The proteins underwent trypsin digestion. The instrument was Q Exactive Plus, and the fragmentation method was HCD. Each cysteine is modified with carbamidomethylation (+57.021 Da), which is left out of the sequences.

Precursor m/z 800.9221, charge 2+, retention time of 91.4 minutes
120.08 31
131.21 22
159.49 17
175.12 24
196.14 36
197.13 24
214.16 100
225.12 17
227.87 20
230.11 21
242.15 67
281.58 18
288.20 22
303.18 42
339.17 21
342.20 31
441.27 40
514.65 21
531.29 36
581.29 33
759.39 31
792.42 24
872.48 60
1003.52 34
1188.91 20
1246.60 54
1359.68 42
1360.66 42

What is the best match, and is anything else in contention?
QILNEMLEVVEQR (firm)

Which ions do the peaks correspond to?
214.16 [a2] | 242.15 [b2] | 872.48 [y7] | 1246.60 [y10] | 1359.68 [y11] | 303.18 [y2] | 441.27 [int. LEVV] | 531.29 [y4] | 1003.52 [y8] | 581.29 [b5-NH3] | 342.20 [int. LEV] | 759.39 [y6] | 175.12 [y1] | 225.12 [b2-NH3]

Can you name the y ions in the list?
y1, y2, y4, y6, y7, y8, y10 and y11.

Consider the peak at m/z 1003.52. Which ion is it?
m/z 1003.52 is assigned as y8, that is, the last 8 residues (MLEVVEQR), charge 1+.

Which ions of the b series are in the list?
b2.

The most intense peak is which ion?
The peak at m/z 214.16 is a2: the first 2 residues (QI), charge 1+, minus CO.